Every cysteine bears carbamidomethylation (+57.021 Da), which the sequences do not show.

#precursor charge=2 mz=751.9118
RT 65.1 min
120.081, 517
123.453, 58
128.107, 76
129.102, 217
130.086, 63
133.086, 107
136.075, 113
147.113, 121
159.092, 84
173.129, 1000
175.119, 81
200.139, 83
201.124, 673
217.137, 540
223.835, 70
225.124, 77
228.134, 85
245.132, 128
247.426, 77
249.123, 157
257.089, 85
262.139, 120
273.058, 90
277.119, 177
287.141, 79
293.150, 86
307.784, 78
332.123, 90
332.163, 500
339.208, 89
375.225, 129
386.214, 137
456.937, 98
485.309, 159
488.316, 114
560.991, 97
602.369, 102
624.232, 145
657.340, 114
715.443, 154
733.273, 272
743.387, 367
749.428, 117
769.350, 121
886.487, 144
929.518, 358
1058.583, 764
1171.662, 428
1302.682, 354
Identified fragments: 173.129 -> a2, 1058.583 -> y9, 201.124 -> b2, 217.137 -> internal IM-CO, 332.163 -> b3, 1171.662 -> y10, 743.387 -> prec-NH3(2+), 929.518 -> y8, 1302.682 -> y11, 129.102 -> y1-H2O, 715.443 -> y6, 375.225 -> y3, 245.132 -> internal IM, 147.113 -> y1, 262.139 -> y2, 488.316 -> y4, 228.134 -> internal VQ, 200.139 -> internal VQ-CO, 130.086 -> y1-NH3
ID: SIMIEDVQVLLDK (confident)
Modifications: none | Molecular formula: C66H115N15O22S | Matched intensity: 63% | Bonds covered: 9 of 12 | Protein match: Carboxypeptidase A2 (CPA2, P48052) | Position in protein: 89-101 | Measured neutral mass: 1501.809 Da | Order not fixed by the main ion series: S1-I2, D6-V7, Q8-V9

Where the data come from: Species of origin: Homo sapiens. Dissociation method: HCD.